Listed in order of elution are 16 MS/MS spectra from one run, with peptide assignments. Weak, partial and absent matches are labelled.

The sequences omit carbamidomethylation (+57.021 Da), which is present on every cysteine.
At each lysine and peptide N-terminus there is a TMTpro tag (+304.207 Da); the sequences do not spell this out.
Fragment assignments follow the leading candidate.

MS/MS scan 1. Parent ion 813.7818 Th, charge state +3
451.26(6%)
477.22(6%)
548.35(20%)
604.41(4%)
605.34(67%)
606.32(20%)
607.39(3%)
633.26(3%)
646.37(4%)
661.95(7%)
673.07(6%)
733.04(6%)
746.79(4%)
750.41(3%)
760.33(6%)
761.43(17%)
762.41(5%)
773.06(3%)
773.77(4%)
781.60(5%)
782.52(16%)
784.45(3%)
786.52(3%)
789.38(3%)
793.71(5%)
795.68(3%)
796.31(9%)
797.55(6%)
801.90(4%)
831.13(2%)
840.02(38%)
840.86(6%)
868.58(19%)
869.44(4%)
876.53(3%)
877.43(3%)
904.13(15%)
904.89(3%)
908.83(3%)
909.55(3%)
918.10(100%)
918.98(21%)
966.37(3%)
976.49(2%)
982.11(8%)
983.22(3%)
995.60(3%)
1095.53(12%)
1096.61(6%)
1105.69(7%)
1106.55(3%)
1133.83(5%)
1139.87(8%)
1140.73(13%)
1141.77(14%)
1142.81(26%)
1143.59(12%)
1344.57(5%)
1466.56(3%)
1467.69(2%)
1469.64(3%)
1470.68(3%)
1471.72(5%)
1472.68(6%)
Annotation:
ion	m/z
y1	451.26
b2	477.22
b5++	548.35
y3	605.34
y3 isotope	606.32
b8++	661.95
y12++	673.07
y5	761.43
y5 isotope	762.41
b11++	782.52
b12++	840.02
b13++	868.58
y6	876.53
b3	909.55
b14++	918.10
y15++	982.11
b5	1095.53
b5 isotope	1096.61
y12	1344.57
Suggested sequence: GDKGEP(+15.99)GGP(+15.99)GADGVPGK
Confidence in the match: favoured, 75%
Other contenders: another sequence or form, outside chance, 25%

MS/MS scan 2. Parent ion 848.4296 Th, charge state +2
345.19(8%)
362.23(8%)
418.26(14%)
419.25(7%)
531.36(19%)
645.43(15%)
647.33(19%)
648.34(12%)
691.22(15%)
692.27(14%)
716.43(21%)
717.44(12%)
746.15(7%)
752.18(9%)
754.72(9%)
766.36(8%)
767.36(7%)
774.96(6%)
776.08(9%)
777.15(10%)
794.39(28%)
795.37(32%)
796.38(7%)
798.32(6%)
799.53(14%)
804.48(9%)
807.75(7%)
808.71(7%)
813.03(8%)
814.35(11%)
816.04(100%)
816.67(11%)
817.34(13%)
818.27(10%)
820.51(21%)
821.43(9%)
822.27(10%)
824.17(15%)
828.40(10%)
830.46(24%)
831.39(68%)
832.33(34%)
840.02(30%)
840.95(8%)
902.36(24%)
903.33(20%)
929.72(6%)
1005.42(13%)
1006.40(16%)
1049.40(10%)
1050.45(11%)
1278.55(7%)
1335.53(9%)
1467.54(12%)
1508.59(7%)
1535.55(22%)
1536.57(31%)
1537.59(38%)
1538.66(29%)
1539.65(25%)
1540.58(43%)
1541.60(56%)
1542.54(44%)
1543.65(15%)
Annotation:
ion	m/z
b1	362.23
b5	647.33
y6	691.22
a6	766.36
b6-NH3	777.15
b6	794.39
y8-NH3	828.40
y9	902.36
b9	1005.42
y10	1049.40
Suggested sequence: GGGGNFGPGPGSNFR(+14.02)
Confidence in the match: outside chance, 35%
Other contenders: another sequence or form, favoured, 65%

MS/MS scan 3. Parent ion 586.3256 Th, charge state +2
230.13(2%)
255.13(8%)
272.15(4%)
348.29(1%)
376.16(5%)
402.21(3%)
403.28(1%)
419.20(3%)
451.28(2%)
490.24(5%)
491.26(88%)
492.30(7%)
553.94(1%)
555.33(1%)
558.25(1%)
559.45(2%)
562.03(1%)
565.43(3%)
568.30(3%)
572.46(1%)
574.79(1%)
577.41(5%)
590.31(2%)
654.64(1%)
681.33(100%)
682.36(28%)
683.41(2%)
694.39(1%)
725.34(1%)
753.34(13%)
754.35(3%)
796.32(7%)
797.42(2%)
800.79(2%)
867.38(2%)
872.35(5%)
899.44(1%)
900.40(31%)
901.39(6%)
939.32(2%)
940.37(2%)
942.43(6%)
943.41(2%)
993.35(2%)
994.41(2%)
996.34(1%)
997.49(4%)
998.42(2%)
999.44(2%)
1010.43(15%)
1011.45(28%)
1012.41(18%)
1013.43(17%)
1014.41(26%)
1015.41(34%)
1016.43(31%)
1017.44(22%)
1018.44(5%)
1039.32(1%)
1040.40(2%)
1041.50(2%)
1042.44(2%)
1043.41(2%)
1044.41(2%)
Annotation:
ion	m/z
y2-NH3	255.13
y2	272.15
b1	376.16
y3-NH3	402.21
y3	419.20
b2	491.26
b2 isotope	492.30
p-H2O++	577.41
b3	590.31
y5	681.33
y5 isotope	682.36
b4	753.34
b4 isotope	754.35
y6	796.32
y6 isotope	797.42
a5	872.35
b5	900.40
b5 isotope	901.39
b6	997.49
b6 isotope	998.42
Suggested sequence: ADVYFPR
Confidence in the match: secure, 99%
Monoisotopic mass: 1170.6358 Da; Share of listed intensity explained: 55%

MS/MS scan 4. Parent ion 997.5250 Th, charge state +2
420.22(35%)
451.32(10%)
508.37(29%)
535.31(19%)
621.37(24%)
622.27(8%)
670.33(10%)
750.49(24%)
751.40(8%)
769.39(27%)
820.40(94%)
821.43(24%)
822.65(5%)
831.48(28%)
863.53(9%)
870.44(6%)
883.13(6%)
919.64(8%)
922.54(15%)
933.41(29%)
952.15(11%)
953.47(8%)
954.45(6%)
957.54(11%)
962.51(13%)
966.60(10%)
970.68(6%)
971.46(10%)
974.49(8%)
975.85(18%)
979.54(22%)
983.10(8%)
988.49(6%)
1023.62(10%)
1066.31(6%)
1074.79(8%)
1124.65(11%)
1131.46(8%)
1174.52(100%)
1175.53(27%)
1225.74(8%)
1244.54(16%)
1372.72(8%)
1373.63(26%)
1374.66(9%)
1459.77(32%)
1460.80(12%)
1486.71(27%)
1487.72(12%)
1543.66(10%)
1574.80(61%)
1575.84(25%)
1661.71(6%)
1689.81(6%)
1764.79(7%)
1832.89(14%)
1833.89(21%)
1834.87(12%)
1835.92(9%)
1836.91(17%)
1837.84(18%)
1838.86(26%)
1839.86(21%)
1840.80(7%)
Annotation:
ion	m/z
b1	420.22
y1	451.32
y2	508.37
b2	535.31
y3	621.37
b3	622.27
y4	750.49
b4	769.39
y5	863.53
b5	870.44
b6-H2O	953.47
b6	971.46
p-H2O++	988.49
y6	1023.62
y7	1124.65
b7	1131.46
y8	1225.74
b8	1244.54
y9	1372.72
b9	1373.63
b9 isotope	1374.66
y10	1459.77
y10 isotope	1460.80
b10	1486.71
b10 isotope	1487.72
b11	1543.66
y11	1574.80
y11 isotope	1575.84
Suggested sequence: N(+0.98)DSFTTCIELGK
Confidence in the match: secure, 98%
Monoisotopic mass: 1993.0323 Da; Share of listed intensity explained: 43%

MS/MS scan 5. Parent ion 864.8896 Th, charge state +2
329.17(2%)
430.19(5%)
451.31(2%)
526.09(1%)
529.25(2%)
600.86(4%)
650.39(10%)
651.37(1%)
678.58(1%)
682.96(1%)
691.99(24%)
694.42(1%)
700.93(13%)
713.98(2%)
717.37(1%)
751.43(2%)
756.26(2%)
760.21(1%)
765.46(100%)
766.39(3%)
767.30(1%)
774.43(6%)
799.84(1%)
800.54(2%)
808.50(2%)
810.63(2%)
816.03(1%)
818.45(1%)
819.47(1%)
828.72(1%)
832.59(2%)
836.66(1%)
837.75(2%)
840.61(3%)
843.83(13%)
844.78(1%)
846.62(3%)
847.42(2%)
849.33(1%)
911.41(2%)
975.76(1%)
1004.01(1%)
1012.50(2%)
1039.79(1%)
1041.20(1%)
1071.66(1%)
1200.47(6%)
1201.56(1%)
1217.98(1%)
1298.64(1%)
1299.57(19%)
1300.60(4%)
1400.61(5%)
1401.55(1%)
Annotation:
ion	m/z
y2	329.17
y3	430.19
b5	911.41
b8	1200.47
b8 isotope	1201.56
b9	1299.57
b9 isotope	1300.60
b10	1400.61
b10 isotope	1401.55
Suggested sequence: QCTGCTGMVTFY
Confidence in the match: probable, 90%
Monoisotopic mass: 1727.7642 Da; Share of listed intensity explained: 16%

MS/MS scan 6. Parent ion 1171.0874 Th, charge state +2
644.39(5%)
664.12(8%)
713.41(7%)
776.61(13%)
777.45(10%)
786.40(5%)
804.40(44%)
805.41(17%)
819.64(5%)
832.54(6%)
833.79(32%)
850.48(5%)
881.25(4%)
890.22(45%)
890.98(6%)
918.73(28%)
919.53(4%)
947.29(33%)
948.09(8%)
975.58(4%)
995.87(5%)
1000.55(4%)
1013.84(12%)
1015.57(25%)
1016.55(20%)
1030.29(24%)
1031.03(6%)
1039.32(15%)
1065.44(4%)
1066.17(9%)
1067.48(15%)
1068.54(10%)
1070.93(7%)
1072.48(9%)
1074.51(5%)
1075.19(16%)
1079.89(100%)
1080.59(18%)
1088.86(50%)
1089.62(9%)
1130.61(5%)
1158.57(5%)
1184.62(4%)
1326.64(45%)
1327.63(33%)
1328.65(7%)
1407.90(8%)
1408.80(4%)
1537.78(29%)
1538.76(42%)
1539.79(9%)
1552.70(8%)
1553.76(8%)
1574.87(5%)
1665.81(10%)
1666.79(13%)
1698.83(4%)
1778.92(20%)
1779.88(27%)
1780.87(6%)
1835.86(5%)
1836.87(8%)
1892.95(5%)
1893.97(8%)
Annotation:
ion	m/z
b3	644.39
b9++	664.12
b4-H2O	786.40
b4	804.40
b4 isotope	805.41
b12++	833.79
b13++	890.22
b14++ or y9	918.73
b15++	947.29
y10	1015.57
y10 isotope	1016.55
b17++	1039.32
b18++	1088.86
a7	1130.61
b7	1158.57
b9	1326.64
b9 isotope	1327.63
y15	1537.78
b11	1552.70
b11 isotope	1553.76
b12	1665.81
b12 isotope	1666.79
b13	1778.92
b13 isotope	1779.88
b14	1835.86
b15	1892.95
Suggested sequence: THTCPPCPAPELLGGPSVF
Confidence in the match: secure, 99%
Monoisotopic mass: 2340.1567 Da; Share of listed intensity explained: 56%

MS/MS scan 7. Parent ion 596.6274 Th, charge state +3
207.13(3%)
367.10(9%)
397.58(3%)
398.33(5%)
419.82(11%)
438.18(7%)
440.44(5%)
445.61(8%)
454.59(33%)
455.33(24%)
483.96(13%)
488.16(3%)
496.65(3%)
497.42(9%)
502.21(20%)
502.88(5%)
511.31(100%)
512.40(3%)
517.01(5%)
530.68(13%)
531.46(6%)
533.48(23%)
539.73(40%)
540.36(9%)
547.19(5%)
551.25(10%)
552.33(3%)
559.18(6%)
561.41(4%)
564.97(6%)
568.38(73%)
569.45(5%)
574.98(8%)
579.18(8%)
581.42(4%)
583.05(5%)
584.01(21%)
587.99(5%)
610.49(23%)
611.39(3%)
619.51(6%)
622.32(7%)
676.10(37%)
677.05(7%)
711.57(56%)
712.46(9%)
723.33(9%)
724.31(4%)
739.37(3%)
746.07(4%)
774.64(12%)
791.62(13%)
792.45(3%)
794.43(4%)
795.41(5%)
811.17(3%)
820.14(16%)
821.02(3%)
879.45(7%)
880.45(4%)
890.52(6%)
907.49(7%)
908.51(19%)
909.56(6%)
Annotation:
ion	m/z
y2	207.13
y3	367.10
y4	438.18
b6++	455.33
b7++	483.96
b8++	533.48
y5	551.25
y5 isotope	552.33
b9-H2O++	574.98
b9++	584.01
b3 or b10-H2O++	610.49
y6	622.32
b11++	676.10
b12++	711.57
y7	723.33
y7 isotope	724.31
b4	739.37
b13++	791.62
b14++	820.14
y9	879.45
y9 isotope	880.45
Suggested sequence: SSMEVAGVTALACGM
Confidence in the match: probable, 90%
Monoisotopic mass: 1786.8588 Da; Share of listed intensity explained: 38%

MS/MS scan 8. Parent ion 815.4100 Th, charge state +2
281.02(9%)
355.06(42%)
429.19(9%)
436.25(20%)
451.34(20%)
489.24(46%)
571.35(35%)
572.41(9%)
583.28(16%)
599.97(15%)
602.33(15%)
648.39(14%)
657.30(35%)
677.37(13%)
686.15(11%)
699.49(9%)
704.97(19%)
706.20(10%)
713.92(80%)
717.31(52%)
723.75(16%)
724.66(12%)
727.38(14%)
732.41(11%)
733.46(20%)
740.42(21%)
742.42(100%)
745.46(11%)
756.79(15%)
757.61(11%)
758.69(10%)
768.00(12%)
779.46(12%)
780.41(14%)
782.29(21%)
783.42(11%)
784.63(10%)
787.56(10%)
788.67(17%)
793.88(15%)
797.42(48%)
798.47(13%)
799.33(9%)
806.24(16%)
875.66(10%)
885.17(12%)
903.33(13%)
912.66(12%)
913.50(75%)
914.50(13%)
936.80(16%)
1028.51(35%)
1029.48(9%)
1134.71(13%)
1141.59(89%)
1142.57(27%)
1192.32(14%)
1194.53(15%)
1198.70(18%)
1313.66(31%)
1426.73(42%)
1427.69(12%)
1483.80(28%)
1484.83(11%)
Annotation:
ion	m/z
b1	436.25
y5	489.24
b2	583.28
y6	602.33
y7	717.31
b4	727.38
y9	903.33
b6	913.50
b6 isotope	914.50
b7	1028.51
b8	1141.59
b8 isotope	1142.57
y12	1194.53
b9	1198.70
b10	1313.66
b11	1426.73
b11 isotope	1427.69
b12	1483.80
b12 isotope	1484.83
Suggested sequence: MFGSSVDLGN(+0.98)LGQ
Confidence in the match: secure, 99%
Monoisotopic mass: 1628.8041 Da; Share of listed intensity explained: 40%

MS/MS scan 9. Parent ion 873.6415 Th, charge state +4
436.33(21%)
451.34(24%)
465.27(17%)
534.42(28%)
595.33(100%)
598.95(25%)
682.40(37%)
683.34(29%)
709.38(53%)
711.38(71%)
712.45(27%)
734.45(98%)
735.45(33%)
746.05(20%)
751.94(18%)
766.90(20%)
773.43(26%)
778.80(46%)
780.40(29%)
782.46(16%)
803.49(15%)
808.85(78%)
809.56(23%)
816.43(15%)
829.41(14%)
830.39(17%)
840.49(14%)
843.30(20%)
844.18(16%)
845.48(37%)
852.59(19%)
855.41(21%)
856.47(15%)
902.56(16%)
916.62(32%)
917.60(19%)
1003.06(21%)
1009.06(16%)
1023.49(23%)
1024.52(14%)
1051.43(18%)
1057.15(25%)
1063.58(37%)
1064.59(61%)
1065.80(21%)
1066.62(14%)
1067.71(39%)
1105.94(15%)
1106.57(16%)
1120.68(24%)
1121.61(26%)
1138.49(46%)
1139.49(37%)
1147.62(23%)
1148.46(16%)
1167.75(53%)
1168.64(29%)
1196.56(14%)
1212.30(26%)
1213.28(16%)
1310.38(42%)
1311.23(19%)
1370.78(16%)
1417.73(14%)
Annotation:
ion	m/z
b1	465.27
b3	711.38
b3 isotope	712.45
y6	734.45
y6 isotope	735.45
b14++	1003.06
y17++	1009.06
y8	1023.49
y8 isotope	1024.52
b6 or b15-H2O++	1067.71
y9	1138.49
y9 isotope	1139.49
y19++	1147.62
b17-H2O++	1167.75
b7	1196.56
y20++	1212.30
y22++	1310.38
Suggested sequence: CFVCPVEYNNDTNSFTVDCEPSDLFR as its M+2 isotope
Confidence in the match: probable, 90%
Monoisotopic mass: 3488.5284 Da; Share of listed intensity explained: 33%

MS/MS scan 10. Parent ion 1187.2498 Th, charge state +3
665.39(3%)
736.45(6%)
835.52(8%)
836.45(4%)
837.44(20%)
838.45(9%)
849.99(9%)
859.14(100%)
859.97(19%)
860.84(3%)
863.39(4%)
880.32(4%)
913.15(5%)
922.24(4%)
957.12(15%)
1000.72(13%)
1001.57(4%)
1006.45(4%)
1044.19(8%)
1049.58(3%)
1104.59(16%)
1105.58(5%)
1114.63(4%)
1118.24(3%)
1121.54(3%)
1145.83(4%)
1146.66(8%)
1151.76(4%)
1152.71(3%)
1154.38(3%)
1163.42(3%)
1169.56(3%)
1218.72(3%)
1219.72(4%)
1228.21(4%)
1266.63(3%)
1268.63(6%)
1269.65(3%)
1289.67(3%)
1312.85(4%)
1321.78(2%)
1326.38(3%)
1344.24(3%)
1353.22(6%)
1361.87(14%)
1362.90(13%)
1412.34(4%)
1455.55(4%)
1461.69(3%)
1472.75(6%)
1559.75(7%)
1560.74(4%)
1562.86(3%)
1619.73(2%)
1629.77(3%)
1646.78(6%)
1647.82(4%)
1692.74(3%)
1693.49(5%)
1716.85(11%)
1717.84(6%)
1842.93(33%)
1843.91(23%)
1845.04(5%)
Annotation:
ion	m/z
b4	665.39
b5	736.45
b6	835.52
b6 isotope	836.45
y7	837.44
y7 isotope	838.45
y17-H2O++	849.99
y17++	859.14
y19++	957.12
y20++	1000.72
b8	1006.45
y21++	1044.19
b19++	1049.58
y10	1104.59
y10 isotope	1105.58
b9	1121.54
y11	1218.72
b23++	1228.21
b10	1268.63
b10 isotope	1269.65
y12	1289.67
b26++	1361.87
y28++	1412.34
y14	1461.69
b12	1472.75
b13	1559.75
b13 isotope	1560.74
y16	1619.73
b14-NH3	1629.77
b14	1646.78
b14 isotope	1647.82
y17	1716.85
y17 isotope	1717.84
b16	1842.93
b16 isotope	1843.91
Suggested sequence: SSSVAVGNDFGFSSPVPGTGDANPAVSEDALFR as its M+1 isotope
Confidence in the match: secure, 99%
Monoisotopic mass: 3557.7235 Da; Share of listed intensity explained: 73%

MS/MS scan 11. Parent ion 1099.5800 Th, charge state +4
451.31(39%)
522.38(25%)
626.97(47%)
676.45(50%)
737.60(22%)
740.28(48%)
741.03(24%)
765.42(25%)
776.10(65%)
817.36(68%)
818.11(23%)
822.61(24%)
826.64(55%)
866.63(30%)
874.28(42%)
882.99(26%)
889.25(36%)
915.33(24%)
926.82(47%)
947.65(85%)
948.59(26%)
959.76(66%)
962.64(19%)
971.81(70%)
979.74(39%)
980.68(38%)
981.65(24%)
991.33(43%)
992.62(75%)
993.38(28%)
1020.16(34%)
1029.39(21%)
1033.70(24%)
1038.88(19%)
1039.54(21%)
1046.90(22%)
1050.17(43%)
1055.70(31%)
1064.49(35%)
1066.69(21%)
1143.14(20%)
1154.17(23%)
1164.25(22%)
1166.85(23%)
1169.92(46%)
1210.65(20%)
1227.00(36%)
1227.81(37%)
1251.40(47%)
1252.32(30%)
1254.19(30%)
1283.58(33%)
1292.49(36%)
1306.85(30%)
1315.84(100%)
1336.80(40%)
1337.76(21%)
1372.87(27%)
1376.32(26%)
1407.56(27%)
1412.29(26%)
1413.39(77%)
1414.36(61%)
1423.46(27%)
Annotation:
ion	m/z
y1	451.31
y2	522.38
b5++	626.97
b6++	676.45
b1	737.60
y4	765.42
b8++	776.10
y12++	822.61
b9++	826.64
b2	866.63
b10++	882.99
y14++ or y22+++	915.33
b11++	947.65
y6-NH3 or y15-H2O++	962.64
y15++	971.81
y6	979.74
b12++	991.33
y16++	1029.39
b23+++	1039.54
b13++	1055.70
y18++	1143.14
b15++	1169.92
b16++	1227.00
y20++	1251.40
b17++	1283.58
y21++	1315.84
y9	1336.80
y9 isotope	1337.76
b19++	1376.32
Suggested sequence: KEEQEVQATLESEEVDLNAGLHGNWTLENAK as its M+1 isotope
Confidence in the match: probable, 85%
Other contenders: another sequence or form, outside chance, 15%
Monoisotopic mass: 4393.2859 Da; Share of listed intensity explained: 48%

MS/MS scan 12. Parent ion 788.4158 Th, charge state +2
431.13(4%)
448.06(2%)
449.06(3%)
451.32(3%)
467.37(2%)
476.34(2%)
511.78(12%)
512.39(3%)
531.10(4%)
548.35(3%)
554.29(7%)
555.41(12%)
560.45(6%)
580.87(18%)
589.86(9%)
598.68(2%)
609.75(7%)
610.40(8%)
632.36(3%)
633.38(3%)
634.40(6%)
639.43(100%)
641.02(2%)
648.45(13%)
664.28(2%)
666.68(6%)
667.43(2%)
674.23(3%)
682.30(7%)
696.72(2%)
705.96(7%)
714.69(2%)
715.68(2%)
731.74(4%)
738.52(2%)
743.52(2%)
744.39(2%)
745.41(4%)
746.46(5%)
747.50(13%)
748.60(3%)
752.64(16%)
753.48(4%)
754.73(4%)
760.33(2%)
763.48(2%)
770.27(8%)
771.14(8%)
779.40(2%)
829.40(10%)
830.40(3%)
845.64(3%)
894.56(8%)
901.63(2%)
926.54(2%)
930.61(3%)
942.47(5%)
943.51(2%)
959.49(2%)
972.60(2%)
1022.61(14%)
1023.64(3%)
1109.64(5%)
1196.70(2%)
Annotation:
ion	m/z
y5	554.29
b3	634.40
y7-H2O	664.28
y7	682.30
b4	747.50
b4 isotope	748.60
y8	829.40
y8 isotope	830.40
b5	894.56
y9	942.47
y9 isotope	943.51
b7	1022.61
b7 isotope	1023.64
b8	1109.64
b9	1196.70
Suggested sequence: ESIIFGASSVDF
Confidence in the match: secure, 99%
Monoisotopic mass: 1574.8153 Da; Share of listed intensity explained: 22%

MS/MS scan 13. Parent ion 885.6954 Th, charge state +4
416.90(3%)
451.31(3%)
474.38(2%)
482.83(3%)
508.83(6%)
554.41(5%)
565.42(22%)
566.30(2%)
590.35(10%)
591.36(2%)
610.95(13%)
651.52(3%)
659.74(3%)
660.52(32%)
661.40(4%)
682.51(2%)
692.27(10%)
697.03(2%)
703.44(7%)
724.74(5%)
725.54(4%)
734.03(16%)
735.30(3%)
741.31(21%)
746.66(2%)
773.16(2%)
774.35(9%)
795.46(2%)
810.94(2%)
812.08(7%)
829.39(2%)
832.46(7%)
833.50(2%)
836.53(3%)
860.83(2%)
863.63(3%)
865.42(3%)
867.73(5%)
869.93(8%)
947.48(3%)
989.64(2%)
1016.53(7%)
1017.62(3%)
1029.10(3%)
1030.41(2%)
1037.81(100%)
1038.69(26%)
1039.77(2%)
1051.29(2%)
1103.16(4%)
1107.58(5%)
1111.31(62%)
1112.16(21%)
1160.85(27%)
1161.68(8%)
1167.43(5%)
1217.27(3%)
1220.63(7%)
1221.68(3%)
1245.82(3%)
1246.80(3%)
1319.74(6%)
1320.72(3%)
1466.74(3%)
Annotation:
ion	m/z
b3	590.35
b3 isotope	591.36
b8++	610.95
b9++	660.52
y19+++	692.27
b4	703.44
b10++	734.03
y20+++	741.31
y21+++	774.35
b5	832.46
b5 isotope	833.50
b6	947.48
y19++	1037.81
b7	1107.58
y20++	1111.31
y21++	1160.85
y22++	1217.27
b8	1220.63
b8 isotope	1221.68
b9	1319.74
b9 isotope	1320.72
b10	1466.74
Suggested sequence: DAVLEDCLVM(+15.99)PDQEIVFPLDMGIVGHVAH
Confidence in the match: probable, 95%
Monoisotopic mass: 3538.7471 Da; Share of listed intensity explained: 63%

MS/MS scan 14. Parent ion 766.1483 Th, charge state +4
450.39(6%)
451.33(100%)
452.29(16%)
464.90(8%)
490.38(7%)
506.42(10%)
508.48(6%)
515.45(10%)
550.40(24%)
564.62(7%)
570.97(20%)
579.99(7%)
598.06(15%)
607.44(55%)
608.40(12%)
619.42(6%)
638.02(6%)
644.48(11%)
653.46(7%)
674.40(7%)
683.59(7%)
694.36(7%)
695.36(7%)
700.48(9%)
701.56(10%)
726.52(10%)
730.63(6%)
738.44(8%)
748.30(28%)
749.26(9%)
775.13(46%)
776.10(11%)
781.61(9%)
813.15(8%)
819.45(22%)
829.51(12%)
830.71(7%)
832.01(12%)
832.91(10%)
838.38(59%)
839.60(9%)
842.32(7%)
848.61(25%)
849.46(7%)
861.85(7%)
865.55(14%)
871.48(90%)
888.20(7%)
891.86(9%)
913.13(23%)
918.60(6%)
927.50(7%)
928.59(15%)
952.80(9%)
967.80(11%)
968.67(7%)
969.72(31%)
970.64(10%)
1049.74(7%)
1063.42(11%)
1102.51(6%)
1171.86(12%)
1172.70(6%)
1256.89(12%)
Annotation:
ion	m/z
y1	451.33
y1 isotope	452.29
b2	490.38
b7++	515.45
y2	550.40
y3	607.44
y3 isotope	608.40
y8++	619.42
b9++	644.48
b4	700.48
b10++	701.56
b11++	775.13
b5	829.51
b12++	848.61
y12++	888.20
b13++	913.13
b6	928.59
y13++	952.80
b14++	969.72
b15++	1049.74
b17++	1171.86
b19++	1256.89
Suggested sequence: NAPLEVTEENFFEICDELGVK
Confidence in the match: secure, 99%
Monoisotopic mass: 3060.5611 Da; Share of listed intensity explained: 47%

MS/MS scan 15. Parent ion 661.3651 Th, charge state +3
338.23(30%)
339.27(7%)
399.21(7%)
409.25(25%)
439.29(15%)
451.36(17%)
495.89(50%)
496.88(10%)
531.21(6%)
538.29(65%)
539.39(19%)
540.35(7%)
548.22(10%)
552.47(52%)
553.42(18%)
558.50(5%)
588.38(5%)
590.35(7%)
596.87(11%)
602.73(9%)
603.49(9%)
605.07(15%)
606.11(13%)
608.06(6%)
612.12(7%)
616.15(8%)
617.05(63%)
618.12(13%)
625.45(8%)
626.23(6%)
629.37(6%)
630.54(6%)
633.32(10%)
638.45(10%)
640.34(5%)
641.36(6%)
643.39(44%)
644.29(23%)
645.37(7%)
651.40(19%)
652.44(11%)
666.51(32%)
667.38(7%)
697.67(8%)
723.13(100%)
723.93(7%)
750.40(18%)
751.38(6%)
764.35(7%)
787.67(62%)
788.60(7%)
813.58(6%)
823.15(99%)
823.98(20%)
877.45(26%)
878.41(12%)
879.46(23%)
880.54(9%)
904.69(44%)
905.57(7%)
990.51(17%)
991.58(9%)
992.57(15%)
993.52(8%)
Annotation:
ion	m/z
y2	338.23
y3	409.25
b7++	495.89
y4	538.29
y4 isotope	539.39
b8++	552.47
b9++	617.05
y11-H2O++	629.37
y5-H2O	633.32
y11++	638.45
y5	651.40
y5 isotope	652.44
b10++	666.51
b11++	723.13
y6	750.40
y6 isotope	751.38
b5	764.35
b12++	787.67
b13++	823.15
b6	877.45
b6 isotope	878.41
y7	879.46
y7 isotope	880.54
b14++	904.69
b7	990.51
b7 isotope	991.58
y8	992.57
y8 isotope	993.52
Suggested sequence: ETGN(+0.98)GIILEVLEAYR
Confidence in the match: probable, 90%
Monoisotopic mass: 1981.0693 Da; Share of listed intensity explained: 69%

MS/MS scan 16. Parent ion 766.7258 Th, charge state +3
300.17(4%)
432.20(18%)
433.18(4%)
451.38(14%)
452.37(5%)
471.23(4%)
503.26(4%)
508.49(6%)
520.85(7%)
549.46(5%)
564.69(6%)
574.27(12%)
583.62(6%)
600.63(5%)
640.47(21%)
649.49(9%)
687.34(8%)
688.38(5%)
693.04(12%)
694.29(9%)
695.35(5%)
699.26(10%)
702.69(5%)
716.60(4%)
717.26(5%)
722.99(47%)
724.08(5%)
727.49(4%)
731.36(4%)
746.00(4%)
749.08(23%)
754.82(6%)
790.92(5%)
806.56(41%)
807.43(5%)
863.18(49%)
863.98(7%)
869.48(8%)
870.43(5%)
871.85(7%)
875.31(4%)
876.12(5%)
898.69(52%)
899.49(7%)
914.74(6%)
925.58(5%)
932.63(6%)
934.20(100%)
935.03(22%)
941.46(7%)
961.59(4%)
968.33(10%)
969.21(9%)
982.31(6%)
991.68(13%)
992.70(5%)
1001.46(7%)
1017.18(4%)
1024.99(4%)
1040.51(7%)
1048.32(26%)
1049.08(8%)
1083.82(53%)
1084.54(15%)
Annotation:
ion	m/z
y3-NH3	300.17
y4	432.20
y4 isotope	433.18
y5	503.26
y6	574.27
b9-H2O++	640.47
b9++	649.49
y7	687.34
b10++	693.04
b12++	806.56
b13++	863.18
b14++	898.69
b15++	934.20
b5	941.46
b16++	991.68
y10	1001.46
b6	1040.51
b17++	1048.32
b18++	1083.82
Suggested sequence: EECFAVGSLSQVIAADLAN
Confidence in the match: probable, 90%
Monoisotopic mass: 2297.1534 Da; Share of listed intensity explained: 56%

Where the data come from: The sample was taken from Homo sapiens. Sample conditions: material: retina (macular punch inferior to fovea); mixed in multiplex: post-mortem interval 12 h and 18 h, 7 donors; fraction: high pH fraction 23% acetonitrile. Proteins were proteolysed with trypsin. Setup: Orbitrap Eclipse, CID. Expect fragment mass errors of up to 0.5 m/z.